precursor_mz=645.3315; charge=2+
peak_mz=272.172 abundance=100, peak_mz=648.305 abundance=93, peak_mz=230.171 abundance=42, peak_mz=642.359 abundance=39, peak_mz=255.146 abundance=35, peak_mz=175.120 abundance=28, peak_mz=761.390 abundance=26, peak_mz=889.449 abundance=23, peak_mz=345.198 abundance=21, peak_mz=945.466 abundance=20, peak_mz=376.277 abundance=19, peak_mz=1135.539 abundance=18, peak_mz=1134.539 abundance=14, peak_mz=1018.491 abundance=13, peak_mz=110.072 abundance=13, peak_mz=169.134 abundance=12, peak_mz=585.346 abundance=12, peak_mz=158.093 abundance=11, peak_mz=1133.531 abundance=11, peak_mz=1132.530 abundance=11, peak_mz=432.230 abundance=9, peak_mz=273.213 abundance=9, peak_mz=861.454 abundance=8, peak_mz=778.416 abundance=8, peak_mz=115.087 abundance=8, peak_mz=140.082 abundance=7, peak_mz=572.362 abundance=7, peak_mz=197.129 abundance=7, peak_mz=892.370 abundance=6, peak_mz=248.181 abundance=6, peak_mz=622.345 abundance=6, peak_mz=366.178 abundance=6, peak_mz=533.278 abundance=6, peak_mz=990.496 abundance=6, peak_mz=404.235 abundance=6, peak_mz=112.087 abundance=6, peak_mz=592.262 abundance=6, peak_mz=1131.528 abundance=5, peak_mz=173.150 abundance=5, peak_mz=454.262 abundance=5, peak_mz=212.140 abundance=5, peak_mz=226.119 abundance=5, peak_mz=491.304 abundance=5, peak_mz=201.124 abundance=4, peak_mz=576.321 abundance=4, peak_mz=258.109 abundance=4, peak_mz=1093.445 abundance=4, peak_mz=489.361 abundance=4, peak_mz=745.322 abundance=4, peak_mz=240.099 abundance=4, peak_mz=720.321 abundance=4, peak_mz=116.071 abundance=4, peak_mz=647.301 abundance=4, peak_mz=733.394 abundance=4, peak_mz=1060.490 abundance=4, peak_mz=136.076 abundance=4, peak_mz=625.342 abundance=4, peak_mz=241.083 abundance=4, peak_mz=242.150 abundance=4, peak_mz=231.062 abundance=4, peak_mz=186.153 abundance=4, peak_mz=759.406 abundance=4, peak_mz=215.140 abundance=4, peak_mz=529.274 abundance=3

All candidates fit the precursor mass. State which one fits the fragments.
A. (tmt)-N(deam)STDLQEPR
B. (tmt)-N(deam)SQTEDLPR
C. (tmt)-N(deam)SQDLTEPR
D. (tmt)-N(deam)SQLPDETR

Candidate A. The number of matched b and y ions is 12 for A, 6 for B, 7 for C and 4 for D.

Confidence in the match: 99%
Assignments: 175.12 (y1 +R), 272.17 (y2 +P), 529.27 (y4 +QE), 642.36 (y5 +L), 945.47 (y8 +STD), 345.20 (b1 +(tmt)-N(deam)), 432.23 (b2 +S), 533.28 (b3 +T), 648.31 (b4 +D), 761.39 (b5 +L), 889.45 (b6 +Q), 1018.49 (b7 +E), 158.09 (y1-NH3), 255.15 (y2-NH3), 404.24 (a2), 733.39 (a5), 861.45 (a6), 990.50 (a7), 240.10 (int. QE-H2O), 242.15 (int. LQ), 258.11 (int. QE), 112.09 (immonium R-NH3), 230.17 (intact tag)